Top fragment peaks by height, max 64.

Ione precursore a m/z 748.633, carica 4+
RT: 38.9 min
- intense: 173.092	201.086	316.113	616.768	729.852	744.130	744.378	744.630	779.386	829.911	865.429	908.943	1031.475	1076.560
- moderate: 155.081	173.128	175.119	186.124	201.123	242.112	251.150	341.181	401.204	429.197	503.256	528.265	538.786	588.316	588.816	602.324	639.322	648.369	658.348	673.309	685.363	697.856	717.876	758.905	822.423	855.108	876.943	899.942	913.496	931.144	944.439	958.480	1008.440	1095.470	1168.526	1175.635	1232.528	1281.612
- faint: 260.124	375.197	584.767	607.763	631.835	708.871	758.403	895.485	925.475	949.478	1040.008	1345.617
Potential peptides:
#1 AEDLVGKSLYVSATVILHSGSDM(+15.99)VQAER (firm, 99%)
Calculated monoisotopic mass: 2990.5019 Da
Intensity explained: 95%
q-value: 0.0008
Precursor neutral mass: 2990.503 Da
Matched peaks: y17^2 at 908.943 | y15^2 at 829.911 | parent-17^4 at 744.378 | parent-17^4 isotope at 744.630 | b3 at 316.113 | b10 at 1076.560 | y13^2 at 729.852 | parent-18^4 at 744.130 | y16^2 at 865.429 | a2 at 173.092 | y10-64 at 1031.475 | y11^2 at 616.768 | y14^2 at 779.386 | b2 at 201.086 | y10 at 1095.470 | y11-64 at 1168.526 | y4 at 503.256 | b9 at 913.496 | b4 at 429.197 | int. SL at 201.123 | y11 at 1232.528 | y12^2 at 673.309 | y18^2 at 958.480 | int. GK at 186.124 | b5 at 528.265 | y26^3 at 931.144 | b11^2 isotope at 588.816 | b10^2 at 538.786 | y17-18^2 at 899.942 | b13-18^2 at 658.348 | b14^2 at 717.876 | y12-64 at 1281.612 | a4 at 401.204 | b11 at 1175.635 | y17-64^2 at 876.943 | int. SAT-18 at 242.112 | b11^2 at 588.316 | y9-64 at 944.439 | y9 at 1008.440 | b15-18^2 isotope at 758.905 | y6-64 at 685.363 | y1 at 175.119 | y5 at 602.324 | y18^3 at 639.322 | int. LH at 251.150 | y24^3 at 855.108 | int. SL-28 at 173.128 | y13-64^2 at 697.856 | y11-64^2 at 584.767 | b14-18^2 at 708.871 | b12^2 at 631.835 | int. SAT at 260.124 | y3 at 375.197 | b15-18^2 at 758.403 | y19^2 at 1040.008 | y12 at 1345.617 | y18-18^2 at 949.478 | y11-18^2 at 607.763 | b9-18 at 895.485

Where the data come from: The sample: material: plasma. Digestion of the proteins employed trypsin. Fragmentation was done with HCD.